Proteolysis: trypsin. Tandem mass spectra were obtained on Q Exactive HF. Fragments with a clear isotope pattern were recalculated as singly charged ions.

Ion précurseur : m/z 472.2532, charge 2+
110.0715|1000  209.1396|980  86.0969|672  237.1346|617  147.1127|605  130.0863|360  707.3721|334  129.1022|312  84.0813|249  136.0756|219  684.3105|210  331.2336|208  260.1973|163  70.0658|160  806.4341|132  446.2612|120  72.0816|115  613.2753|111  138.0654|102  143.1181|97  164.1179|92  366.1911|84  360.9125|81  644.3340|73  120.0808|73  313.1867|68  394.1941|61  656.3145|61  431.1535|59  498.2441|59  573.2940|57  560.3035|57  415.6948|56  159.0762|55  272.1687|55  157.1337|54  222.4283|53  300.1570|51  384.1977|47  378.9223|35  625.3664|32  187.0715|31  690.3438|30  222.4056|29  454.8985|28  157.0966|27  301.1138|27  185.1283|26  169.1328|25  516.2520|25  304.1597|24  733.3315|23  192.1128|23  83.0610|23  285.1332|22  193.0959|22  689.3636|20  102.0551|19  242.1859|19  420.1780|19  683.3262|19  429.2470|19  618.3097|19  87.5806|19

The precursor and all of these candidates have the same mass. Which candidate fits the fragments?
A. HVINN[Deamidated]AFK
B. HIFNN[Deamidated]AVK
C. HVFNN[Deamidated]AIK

Result: C, HVFNN[Deamidated]AIK.

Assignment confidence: 99%
Assigned peaks: [(72.0816, "Imm-V"), (84.0813, "Imm-K-NH3"), (86.0969, "Imm-L/I"), (110.0715, "Imm-H"), (120.0808, "Imm-F"), (129.1022, "y1-H2O"), (130.0863, "y1-NH3"), (147.1127, "y1"), (157.1337, "internal AI-CO"), (159.0762, "internal N[Deamidated]A-CO"), (185.1283, "internal AI"), (187.0715, "internal N[Deamidated]A"), (209.1396, "a2"), (237.1346, "b2"), (242.1859, "y2-H2O"), (260.1973, "y2"), (300.1570, "internal N[Deamidated]AI"), (301.1138, "internal NN[Deamidated]A"), (331.2336, "y3"), (366.1911, "b3-H2O"), (446.2612, "y4"), (498.2441, "b4"), (560.3035, "y5"), (613.2753, "b5"), (656.3145, "a6"), (684.3105, "b6"), (690.3438, "y6-NH3"), (707.3721, "y6"), (806.4341, "y7")]